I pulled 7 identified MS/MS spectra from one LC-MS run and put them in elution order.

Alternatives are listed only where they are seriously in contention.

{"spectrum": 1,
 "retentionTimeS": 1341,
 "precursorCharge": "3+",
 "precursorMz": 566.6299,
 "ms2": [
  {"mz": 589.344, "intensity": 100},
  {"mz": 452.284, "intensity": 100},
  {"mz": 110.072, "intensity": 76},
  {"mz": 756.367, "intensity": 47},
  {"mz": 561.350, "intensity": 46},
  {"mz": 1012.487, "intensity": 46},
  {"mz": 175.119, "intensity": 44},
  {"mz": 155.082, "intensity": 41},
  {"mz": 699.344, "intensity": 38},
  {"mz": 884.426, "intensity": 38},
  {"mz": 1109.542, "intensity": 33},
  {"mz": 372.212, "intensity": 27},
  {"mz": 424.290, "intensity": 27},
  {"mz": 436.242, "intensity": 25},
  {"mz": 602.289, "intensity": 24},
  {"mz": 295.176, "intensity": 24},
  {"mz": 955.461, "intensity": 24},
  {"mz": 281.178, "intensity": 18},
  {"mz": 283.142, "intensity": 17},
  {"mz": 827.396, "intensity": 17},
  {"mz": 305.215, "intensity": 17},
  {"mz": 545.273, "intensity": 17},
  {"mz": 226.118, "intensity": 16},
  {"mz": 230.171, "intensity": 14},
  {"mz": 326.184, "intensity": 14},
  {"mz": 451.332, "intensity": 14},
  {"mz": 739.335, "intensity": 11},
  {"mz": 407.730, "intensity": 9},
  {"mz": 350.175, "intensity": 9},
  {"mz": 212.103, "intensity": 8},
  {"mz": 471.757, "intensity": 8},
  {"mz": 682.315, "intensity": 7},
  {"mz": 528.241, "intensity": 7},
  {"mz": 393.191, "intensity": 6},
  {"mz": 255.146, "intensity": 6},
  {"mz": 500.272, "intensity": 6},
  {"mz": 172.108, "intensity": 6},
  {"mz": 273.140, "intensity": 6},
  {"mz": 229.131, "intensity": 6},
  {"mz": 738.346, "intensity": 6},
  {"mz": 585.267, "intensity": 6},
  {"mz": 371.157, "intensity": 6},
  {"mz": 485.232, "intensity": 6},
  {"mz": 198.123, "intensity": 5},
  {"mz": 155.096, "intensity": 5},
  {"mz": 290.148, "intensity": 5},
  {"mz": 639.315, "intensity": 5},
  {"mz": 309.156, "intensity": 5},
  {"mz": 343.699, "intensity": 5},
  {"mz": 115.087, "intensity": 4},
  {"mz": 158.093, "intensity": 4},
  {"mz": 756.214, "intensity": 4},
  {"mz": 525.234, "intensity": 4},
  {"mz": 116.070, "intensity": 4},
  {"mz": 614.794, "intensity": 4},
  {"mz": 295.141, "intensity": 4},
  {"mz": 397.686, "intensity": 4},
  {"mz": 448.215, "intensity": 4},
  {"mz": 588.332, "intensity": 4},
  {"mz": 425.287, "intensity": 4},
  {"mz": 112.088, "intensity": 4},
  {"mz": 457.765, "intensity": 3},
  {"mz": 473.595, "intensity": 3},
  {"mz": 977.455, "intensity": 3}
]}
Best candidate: (tmtpro)-FHPGAGAGPGPGTDR
Certainty: confident
Calculated monoisotopic mass: 1696.8606 Da
Fragment ions:
imm(H): 110.072
imm(R-NH3): 112.088
int(PG): 155.082
y1-NH3: 158.093
y1: 175.119
int(GPG): 212.103
int(PGA): 226.118
y5 2+: 273.140
int(PGAG): 283.142
y2: 290.148
b2 2+: 295.176
tag ion: 305.215
int(GPGP): 309.156
b3 2+: 343.699
y7 2+: 350.175
int(PGTD): 371.157
b4 2+: 372.212
b5 2+: 407.730
a1: 424.290
b6 2+: 436.242
y4: 448.215
b1: 452.284
b7 2+: 471.757
b8 2+: 500.272
int(PGPGTD): 525.234
y5-NH3: 528.241
y5: 545.273
a2: 561.350
y6-NH3: 585.267
b2: 589.344
y6: 602.289
y14-H2O 2+: 614.794
y7-NH3: 682.315
y7: 699.344
y8-H2O: 738.346
y8-NH3: 739.335
y8: 756.367
y9: 827.396
y10: 884.426
y11: 955.461
y12: 1012.487
y13: 1109.542

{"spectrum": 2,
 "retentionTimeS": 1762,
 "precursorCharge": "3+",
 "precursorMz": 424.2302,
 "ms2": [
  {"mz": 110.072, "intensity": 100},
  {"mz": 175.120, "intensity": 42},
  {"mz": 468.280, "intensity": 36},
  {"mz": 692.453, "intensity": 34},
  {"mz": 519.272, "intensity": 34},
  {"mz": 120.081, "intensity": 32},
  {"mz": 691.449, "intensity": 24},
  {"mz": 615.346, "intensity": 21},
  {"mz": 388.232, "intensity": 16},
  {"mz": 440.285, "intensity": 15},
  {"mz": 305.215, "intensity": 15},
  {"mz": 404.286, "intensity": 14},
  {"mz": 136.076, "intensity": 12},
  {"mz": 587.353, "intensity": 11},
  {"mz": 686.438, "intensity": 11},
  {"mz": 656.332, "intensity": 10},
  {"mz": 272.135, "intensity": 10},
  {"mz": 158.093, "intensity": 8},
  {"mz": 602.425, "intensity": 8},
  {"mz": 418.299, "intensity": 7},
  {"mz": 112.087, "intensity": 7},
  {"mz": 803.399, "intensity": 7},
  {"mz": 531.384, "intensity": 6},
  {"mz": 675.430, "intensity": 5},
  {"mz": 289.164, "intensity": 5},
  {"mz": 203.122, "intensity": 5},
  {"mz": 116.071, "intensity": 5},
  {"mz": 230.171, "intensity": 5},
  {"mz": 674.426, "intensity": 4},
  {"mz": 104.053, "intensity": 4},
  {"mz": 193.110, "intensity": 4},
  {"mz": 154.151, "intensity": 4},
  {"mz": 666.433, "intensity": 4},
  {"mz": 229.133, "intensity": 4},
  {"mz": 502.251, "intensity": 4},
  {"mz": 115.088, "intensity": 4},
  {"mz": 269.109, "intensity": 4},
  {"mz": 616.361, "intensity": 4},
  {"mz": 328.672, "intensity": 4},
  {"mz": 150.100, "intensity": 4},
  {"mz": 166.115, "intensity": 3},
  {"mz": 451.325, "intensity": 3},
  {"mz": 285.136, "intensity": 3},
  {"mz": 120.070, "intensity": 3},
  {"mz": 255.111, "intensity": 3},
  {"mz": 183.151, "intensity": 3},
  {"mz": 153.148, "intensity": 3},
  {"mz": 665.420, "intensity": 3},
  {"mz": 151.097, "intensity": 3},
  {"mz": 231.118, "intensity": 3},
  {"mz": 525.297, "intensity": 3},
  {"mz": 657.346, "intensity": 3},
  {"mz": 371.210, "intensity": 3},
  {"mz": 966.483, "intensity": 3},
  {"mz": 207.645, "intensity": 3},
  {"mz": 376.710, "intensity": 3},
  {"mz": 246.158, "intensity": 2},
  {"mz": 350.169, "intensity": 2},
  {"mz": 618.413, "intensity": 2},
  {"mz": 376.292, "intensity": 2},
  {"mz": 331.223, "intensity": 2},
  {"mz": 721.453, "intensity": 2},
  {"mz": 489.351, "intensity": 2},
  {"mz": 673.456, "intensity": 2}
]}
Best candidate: (tmtpro)-YFHMVNR
Certainty: confident
Calculated monoisotopic mass: 1269.6613 Da
Fragment ions:
imm(M): 104.053
imm(H): 110.072
imm(R-NH3): 112.087
imm(F): 120.081
imm(Y): 136.076
y1-NH3: 158.093
y1: 175.120
int(MV-CO): 203.122
int(MV): 231.118
int(HM): 269.109
y2-NH3: 272.135
int(FH): 285.136
y2: 289.164
tag ion: 305.215
y5 2+: 328.672
y3-NH3: 371.210
b3 2+: 376.710
y3: 388.232
a1: 440.285
b1: 468.280
y4-NH3: 502.251
y4: 519.272
a2: 587.353
b2: 615.346
y5: 656.332
y6: 803.399

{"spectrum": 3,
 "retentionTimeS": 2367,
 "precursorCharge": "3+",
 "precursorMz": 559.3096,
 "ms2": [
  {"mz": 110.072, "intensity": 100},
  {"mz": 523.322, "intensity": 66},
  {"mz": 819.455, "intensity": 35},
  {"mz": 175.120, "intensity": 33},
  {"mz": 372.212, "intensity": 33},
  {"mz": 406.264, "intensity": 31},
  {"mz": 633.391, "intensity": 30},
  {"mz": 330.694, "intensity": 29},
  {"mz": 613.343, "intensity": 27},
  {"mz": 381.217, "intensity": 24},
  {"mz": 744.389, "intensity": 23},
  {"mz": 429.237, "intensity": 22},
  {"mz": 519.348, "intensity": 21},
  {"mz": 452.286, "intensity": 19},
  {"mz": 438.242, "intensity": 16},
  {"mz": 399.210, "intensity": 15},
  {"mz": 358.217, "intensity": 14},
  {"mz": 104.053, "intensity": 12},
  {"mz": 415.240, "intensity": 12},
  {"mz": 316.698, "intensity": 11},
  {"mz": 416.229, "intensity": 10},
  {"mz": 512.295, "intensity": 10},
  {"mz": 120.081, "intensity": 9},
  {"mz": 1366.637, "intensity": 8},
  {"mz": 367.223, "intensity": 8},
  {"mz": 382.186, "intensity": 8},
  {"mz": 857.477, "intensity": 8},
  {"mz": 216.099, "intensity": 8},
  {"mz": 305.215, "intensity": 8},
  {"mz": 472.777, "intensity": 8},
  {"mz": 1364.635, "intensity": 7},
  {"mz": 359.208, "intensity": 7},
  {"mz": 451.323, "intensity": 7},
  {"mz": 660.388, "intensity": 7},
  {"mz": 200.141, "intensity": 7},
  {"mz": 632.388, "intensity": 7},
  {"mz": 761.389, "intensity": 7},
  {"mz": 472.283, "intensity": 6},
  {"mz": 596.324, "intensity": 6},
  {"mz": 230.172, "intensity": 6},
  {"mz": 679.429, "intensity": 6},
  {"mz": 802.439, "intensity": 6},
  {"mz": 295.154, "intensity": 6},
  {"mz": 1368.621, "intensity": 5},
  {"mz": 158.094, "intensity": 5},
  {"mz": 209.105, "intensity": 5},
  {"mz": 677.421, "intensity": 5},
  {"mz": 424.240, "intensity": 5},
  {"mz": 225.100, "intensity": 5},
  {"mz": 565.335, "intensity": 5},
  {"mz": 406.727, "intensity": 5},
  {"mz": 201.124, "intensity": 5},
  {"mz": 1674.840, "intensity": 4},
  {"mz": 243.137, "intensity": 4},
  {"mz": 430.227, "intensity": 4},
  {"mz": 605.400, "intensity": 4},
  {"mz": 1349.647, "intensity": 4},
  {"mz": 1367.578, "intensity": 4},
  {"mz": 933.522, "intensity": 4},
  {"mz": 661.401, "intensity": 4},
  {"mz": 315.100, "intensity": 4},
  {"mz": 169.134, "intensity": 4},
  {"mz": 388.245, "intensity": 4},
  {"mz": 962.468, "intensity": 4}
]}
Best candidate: (tmtpro)-TLNADLMTLSHR
Certainty: confident
Calculated monoisotopic mass: 1674.9048 Da
Fragment ions:
imm(M): 104.053
imm(H): 110.072
y1-NH3: 158.094
y1: 175.120
int(LS): 201.124
int(SH): 225.100
y2-NH3: 295.154
tag ion: 305.215
y3-NH3: 382.186
y3: 399.210
b1: 406.264
y7 2+: 429.237
y4: 512.295
b2: 519.348
a3: 605.400
y5: 613.343
b3: 633.391
y6: 744.389
b5: 819.455
y7: 857.477

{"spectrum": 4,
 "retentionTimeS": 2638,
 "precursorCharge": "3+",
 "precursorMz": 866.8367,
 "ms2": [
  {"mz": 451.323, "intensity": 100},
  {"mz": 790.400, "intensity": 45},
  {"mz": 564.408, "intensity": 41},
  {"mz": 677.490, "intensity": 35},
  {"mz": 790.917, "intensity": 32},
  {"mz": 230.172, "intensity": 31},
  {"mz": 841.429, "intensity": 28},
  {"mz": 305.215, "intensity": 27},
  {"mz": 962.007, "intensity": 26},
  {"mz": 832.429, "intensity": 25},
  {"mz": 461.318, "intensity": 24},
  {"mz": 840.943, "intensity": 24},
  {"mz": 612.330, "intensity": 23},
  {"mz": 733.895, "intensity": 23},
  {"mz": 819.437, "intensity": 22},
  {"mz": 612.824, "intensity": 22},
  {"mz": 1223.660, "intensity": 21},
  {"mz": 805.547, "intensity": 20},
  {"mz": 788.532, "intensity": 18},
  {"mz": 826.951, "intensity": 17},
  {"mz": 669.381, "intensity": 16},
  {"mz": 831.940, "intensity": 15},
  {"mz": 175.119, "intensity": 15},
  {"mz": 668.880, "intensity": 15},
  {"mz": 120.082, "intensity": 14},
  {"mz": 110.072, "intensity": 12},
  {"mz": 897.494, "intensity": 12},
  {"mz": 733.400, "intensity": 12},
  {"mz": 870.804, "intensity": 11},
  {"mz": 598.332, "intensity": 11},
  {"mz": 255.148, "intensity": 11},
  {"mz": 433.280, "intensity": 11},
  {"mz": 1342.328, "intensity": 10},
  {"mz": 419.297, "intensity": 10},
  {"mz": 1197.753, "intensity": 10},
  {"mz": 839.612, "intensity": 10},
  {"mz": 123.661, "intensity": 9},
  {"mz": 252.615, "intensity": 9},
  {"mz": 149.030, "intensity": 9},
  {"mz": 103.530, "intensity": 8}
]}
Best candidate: (tmtpro)-RPPGGPGGGGELENTLQLIK(tmtpro)
Certainty: confident
Calculated monoisotopic mass: 2597.4786 Da
Fragment ions:
tag ion: 305.215
y1: 451.323
b1: 461.318
y2: 564.408
b11 2+: 612.330
b12 2+: 668.880
b12 2+ 13C: 669.381
y3: 677.490
b13 2+: 733.400
y4-NH3: 788.532
b14 2+: 790.400
y4: 805.547
b15-H2O 2+: 831.940
b15-NH3 2+: 832.429
b15 2+: 840.943
b16 2+: 897.494
b11: 1223.660

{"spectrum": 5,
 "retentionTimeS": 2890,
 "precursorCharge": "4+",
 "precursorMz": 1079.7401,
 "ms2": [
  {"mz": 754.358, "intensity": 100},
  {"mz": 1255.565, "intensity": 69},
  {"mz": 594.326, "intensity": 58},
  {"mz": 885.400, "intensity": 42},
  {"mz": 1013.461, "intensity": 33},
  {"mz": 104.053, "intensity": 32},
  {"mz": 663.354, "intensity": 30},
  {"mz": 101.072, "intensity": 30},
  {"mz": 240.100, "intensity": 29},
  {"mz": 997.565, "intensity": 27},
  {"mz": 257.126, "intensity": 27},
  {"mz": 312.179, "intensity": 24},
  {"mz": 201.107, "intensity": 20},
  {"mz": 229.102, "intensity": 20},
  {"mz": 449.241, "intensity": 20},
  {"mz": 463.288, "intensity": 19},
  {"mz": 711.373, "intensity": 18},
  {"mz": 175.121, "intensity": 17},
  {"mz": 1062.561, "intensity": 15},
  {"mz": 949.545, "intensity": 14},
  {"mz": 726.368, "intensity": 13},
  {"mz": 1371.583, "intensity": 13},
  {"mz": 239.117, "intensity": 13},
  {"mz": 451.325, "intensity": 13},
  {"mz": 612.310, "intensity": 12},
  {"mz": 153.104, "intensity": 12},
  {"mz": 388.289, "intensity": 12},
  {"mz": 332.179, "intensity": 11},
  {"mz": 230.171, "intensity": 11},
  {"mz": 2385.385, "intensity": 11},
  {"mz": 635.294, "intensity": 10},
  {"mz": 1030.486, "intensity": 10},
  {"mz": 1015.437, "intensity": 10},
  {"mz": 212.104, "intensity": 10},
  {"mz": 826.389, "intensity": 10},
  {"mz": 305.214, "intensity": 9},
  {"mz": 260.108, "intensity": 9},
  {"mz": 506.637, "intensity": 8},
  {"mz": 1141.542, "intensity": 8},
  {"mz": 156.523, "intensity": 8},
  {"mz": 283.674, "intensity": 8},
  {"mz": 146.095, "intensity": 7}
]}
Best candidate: (tmtpro)-GTMC(cam)MQQQQPMLSTQDFNMAAEIDPMNSDVYHHR
Certainty: fairly confident
Calculated monoisotopic mass: 4314.9008 Da
Fragment ions:
imm(Q): 101.072
imm(M): 104.053
y1: 175.121
int(PM-CO): 201.107
int(PM): 229.102
int(QQ): 257.126
int(MQ): 260.108
tag ion: 305.214
y2: 312.179
y3: 449.241
b2: 463.288
b3: 594.326
y4: 612.310
y5: 711.373
a4: 726.368
b4: 754.358
y6: 826.389
b5: 885.400
b6: 1013.461
b7: 1141.542
y10: 1255.565

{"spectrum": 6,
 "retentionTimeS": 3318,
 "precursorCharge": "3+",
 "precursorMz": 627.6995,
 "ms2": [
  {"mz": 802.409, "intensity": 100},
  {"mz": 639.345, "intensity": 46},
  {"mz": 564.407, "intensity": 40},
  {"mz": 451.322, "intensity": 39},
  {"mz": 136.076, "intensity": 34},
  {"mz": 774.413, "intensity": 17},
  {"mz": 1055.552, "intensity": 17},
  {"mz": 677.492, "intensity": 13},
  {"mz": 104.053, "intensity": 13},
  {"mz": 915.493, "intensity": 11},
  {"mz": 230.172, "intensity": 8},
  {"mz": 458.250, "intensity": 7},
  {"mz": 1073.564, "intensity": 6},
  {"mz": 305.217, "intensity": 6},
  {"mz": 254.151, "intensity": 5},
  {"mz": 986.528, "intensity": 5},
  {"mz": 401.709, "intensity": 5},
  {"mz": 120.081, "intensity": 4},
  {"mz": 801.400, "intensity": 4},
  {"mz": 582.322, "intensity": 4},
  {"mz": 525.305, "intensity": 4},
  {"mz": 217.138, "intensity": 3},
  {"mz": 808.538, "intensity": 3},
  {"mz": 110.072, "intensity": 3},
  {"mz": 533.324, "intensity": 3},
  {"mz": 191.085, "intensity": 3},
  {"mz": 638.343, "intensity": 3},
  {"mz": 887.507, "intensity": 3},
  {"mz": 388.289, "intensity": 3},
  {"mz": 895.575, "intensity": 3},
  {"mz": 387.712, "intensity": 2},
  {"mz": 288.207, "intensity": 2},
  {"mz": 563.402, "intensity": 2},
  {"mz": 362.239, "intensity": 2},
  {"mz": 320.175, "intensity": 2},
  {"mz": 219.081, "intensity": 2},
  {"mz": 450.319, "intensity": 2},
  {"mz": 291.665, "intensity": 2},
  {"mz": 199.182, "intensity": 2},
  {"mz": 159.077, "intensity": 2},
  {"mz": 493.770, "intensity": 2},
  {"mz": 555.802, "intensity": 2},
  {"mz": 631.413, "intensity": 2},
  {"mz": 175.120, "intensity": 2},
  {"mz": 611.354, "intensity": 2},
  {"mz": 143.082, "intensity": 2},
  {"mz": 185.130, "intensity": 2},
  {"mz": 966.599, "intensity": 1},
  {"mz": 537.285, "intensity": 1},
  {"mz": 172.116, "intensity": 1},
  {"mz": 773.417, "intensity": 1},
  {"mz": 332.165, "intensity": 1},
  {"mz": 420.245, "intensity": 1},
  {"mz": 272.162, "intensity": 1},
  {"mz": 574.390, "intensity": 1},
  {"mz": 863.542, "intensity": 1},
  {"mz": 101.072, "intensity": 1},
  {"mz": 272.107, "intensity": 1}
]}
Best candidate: (tmtpro)-GYGGYIASMILK(tmtpro)
Certainty: confident
Calculated monoisotopic mass: 1880.0727 Da
Fragment ions:
imm(M): 104.053
imm(Y): 136.076
int(AS): 159.077
int(IA): 185.130
int(SM-CO): 191.085
int(SM): 219.081
int(IAS-H2O): 254.151
int(IAS): 272.162
tag ion: 305.217
int(SMI): 332.165
b1: 362.239
y1: 451.322
b2: 525.305
y2: 564.407
b3: 582.322
a4: 611.354
b4: 639.345
y3: 677.492
a5: 774.413
b5: 802.409
y4: 808.538
y5: 895.575
b6: 915.493
y6: 966.599
b7: 986.528
b8-H2O: 1055.552
b8: 1073.564

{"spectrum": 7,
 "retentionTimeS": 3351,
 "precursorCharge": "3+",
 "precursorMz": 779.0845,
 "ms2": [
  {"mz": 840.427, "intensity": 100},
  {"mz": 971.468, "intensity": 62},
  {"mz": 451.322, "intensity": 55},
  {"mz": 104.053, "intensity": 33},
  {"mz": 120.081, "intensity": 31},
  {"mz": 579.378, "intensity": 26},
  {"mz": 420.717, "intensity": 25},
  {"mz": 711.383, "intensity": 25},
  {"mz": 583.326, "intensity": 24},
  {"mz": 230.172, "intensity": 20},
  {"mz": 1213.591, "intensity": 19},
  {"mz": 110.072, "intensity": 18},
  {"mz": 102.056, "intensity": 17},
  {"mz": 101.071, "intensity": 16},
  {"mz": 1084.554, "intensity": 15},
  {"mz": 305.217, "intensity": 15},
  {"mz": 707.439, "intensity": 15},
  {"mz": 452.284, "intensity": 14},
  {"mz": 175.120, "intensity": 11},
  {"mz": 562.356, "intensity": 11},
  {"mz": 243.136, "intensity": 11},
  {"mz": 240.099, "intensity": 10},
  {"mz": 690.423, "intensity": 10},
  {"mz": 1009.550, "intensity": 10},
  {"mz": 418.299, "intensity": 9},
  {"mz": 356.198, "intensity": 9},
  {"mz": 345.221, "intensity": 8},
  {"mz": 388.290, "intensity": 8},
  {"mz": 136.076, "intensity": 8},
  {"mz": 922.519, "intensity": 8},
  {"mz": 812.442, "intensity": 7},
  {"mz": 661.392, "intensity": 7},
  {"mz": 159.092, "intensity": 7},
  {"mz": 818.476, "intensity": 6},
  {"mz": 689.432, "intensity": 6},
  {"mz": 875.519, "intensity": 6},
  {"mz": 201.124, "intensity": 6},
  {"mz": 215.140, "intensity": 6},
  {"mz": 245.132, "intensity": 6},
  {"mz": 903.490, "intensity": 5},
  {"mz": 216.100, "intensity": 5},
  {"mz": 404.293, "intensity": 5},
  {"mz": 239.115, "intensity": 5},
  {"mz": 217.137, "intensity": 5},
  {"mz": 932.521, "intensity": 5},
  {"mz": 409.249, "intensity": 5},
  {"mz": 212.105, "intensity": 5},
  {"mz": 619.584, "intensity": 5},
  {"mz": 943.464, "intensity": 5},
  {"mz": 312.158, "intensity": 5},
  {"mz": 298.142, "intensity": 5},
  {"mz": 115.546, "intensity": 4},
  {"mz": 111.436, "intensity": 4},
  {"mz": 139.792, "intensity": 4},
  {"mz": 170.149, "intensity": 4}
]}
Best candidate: (tmtpro)-FMQEMIELSSQQQK(tmtpro)
Certainty: confident
Calculated monoisotopic mass: 2334.2209 Da
Fragment ions:
imm(Q): 101.071
imm(E): 102.056
imm(M): 104.053
imm(F): 120.081
int(LS): 201.124
int(IE-CO): 215.140
int(SQ): 216.100
int(MI-CO): 217.137
int(IE): 243.136
int(MI): 245.132
tag ion: 305.217
y1: 451.322
b1: 452.284
y2-NH3: 562.356
y2: 579.378
b2: 583.326
y3-H2O: 689.432
y3: 707.439
b3: 711.383
y4-NH3: 818.476
b4: 840.427
y5: 922.519
b5: 971.468
y6: 1009.550
b6: 1084.554
b7: 1213.591

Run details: Material from Mus musculus was analysed. Recorded for this sample: material: medial prefrontal cortex. Protease for the digest: trypsin. Data were collected on Orbitrap Fusion Lumos.